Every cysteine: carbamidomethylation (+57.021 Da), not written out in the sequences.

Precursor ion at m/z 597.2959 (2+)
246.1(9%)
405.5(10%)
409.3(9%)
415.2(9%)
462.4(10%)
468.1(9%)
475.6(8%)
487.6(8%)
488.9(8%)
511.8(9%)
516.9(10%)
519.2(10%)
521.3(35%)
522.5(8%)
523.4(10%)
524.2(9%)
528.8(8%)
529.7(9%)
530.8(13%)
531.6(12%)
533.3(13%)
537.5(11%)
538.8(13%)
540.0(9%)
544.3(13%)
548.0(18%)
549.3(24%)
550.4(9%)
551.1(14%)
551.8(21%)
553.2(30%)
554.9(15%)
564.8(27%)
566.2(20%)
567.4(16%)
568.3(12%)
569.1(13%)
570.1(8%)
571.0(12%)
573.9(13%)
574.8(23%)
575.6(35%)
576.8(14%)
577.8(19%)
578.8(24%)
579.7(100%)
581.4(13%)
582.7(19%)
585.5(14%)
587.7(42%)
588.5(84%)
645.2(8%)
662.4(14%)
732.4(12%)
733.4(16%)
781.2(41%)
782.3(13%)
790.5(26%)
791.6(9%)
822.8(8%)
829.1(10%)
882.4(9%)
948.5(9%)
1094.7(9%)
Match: VGSCGALSTDVK (confident)
Molecular formula: C48H84N14O19S | Calculated monoisotopic mass: 1192.5758 Da | Precursor error: +1.2 ppm | Share of listed intensity explained: 24% | Bond coverage: 8 of 11 | Precursor neutral mass: 1192.577 Da
Identified fragments:
  246.1 y2
  462.4 y4
  519.2 y10++
  548.0 y11++
  549.3 y5
  550.4 y5 M+1
  588.5 p-H2O++
  645.2 b7
  662.4 y6
  732.4 b8
  733.4 y7
  790.5 y8
  791.6 y8 M+1
  948.5 b10

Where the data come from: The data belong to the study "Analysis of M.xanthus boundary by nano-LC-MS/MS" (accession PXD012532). The sample under study is from Myxococcus xanthus DK 1622. Recorded for this sample: strain: DK1622; material: colony cells from interaction zone; medium: CTT agar (1.5%); pairing: wild type with wild type (non-boundary); genotype: wild type. Protein cleavage by trypsin. Run on LTQ Orbitrap Velos, fragmented with CID. Fragment tolerance: 0.5 m/z.